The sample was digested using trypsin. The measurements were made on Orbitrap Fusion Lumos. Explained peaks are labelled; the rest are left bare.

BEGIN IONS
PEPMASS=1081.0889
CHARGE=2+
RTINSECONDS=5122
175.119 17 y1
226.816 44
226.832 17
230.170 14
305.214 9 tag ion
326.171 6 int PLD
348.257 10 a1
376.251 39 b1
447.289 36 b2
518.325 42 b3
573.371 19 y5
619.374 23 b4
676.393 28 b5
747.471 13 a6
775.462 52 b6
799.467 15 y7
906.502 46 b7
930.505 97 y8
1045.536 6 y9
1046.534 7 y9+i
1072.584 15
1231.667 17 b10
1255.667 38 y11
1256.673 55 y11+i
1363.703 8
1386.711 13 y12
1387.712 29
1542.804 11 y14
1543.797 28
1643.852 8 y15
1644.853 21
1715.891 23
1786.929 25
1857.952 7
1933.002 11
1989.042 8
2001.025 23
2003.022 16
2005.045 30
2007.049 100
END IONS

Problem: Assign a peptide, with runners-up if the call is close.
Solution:
  [+304.2071]-AAATGVMPLDMPESVLVR	high

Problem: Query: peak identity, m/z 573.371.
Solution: The m/z 573.371 peak is y5, meaning the last 5 residues (SVLVR), charge 1+.

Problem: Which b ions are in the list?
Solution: b1, b2, b3, b4, b5, b6, b7 and b10.

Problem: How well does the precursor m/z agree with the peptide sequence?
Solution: Calc. m/z 1081.0876, error +1.2 ppm.

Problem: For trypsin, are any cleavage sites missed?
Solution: No missed sites.